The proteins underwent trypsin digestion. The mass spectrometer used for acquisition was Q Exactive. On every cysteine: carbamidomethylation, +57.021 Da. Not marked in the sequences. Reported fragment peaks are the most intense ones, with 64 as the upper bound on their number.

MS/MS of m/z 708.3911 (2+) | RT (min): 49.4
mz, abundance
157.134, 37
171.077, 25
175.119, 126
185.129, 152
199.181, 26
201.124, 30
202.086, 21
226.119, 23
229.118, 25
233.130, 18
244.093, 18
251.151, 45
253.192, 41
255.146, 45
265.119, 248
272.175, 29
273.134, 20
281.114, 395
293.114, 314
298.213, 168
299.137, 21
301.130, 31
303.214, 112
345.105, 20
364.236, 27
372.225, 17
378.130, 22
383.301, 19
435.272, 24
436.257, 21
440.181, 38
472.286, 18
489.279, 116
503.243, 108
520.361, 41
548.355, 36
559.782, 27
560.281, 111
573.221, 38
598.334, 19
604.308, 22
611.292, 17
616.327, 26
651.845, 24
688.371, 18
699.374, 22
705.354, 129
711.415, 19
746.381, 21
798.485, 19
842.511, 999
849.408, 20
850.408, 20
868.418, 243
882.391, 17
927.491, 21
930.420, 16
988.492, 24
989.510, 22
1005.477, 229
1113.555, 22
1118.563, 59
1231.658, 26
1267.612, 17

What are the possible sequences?
IALLHYTDGEKR
ID confidence: 99%

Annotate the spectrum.
868.418,y7
1005.477,y8
298.213,b3
185.129,b2
705.354,y6
175.119,y1
489.279,y4
303.214,y2
503.243,y8++
1118.563,y9
520.361,a5
157.134,a2
548.355,b5
364.236,internal LLH
559.782,y9++
616.327,y10++
651.845,y11++
435.272,internal ALLH
1113.555,b10
604.308,y5
927.491,b8
850.408,y7-H2O
711.415,b6